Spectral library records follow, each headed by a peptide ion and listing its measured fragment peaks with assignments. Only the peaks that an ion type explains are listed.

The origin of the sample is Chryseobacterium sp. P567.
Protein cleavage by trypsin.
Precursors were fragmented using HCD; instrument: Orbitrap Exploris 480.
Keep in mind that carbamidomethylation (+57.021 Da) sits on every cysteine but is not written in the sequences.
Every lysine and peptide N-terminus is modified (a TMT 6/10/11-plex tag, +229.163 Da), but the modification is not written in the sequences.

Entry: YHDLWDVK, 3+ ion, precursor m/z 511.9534
m_z=110.071, i=13, id=imm. H
m_z=159.091, i=63, id=imm. W
m_z=230.170, i=22, id=whole tag
m_z=265.649, i=39, id=b2++
m_z=302.113, i=3, id=int. WD
m_z=323.163, i=100, id=b3++
m_z=365.238, i=3, id=a1+
m_z=376.275, i=48, id=y1+
m_z=379.705, i=10, id=b4++
m_z=380.215, i=5, id=y4-NH3++
m_z=393.233, i=16, id=b1+
m_z=475.344, i=55, id=y2+
m_z=502.297, i=4, id=a2+
m_z=530.256, i=8, id=b6++
m_z=530.293, i=11, id=b2+
m_z=590.370, i=64, id=y3+
m_z=645.318, i=80, id=b3+
m_z=730.406, i=4, id=a4+
m_z=758.401, i=24, id=b4+
m_z=776.448, i=25, id=y4+
Estimated confidence: 99%

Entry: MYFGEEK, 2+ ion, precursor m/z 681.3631
m_z=136.076, i=4, id=imm. Y
m_z=230.170, i=100, id=whole tag
m_z=333.216, i=23, id=a1+
m_z=361.211, i=43, id=b1+
m_z=376.275, i=25, id=y1+
m_z=496.279, i=10, id=a2+
m_z=505.318, i=20, id=y2+
m_z=524.274, i=32, id=b2+
m_z=634.361, i=6, id=y3+
m_z=643.347, i=7, id=a3+
m_z=671.342, i=17, id=b3+
m_z=691.382, i=32, id=y4+
m_z=728.364, i=9, id=b4+
m_z=829.410, i=6, id=a5+
m_z=838.449, i=32, id=y5+
m_z=857.405, i=16, id=b5+
m_z=958.454, i=4, id=a6+
m_z=986.447, i=13, id=b6+
m_z=1001.512, i=38, id=y6+
Estimated confidence: 99%

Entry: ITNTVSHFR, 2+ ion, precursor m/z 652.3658
m_z=110.071, i=37, id=imm. H
m_z=175.119, i=31, id=y1+
m_z=230.170, i=100, id=whole tag
m_z=315.259, i=19, id=a1+
m_z=343.254, i=22, id=b1+
m_z=442.219, i=7, id=y3-NH3+
m_z=482.774, i=7, id=b7-H2O++
m_z=491.780, i=8, id=b7++
m_z=529.251, i=7, id=y4-NH3+
m_z=558.346, i=7, id=b3+
m_z=643.367, i=20, id=p-H2O++
m_z=659.393, i=17, id=b4+
m_z=758.460, i=17, id=b5+
m_z=827.484, i=11, id=b6-H2O+
m_z=845.491, i=32, id=b6+
m_z=860.436, i=9, id=y7+
m_z=961.483, i=37, id=y8+
m_z=1129.615, i=12, id=b8+
Estimated confidence: 90%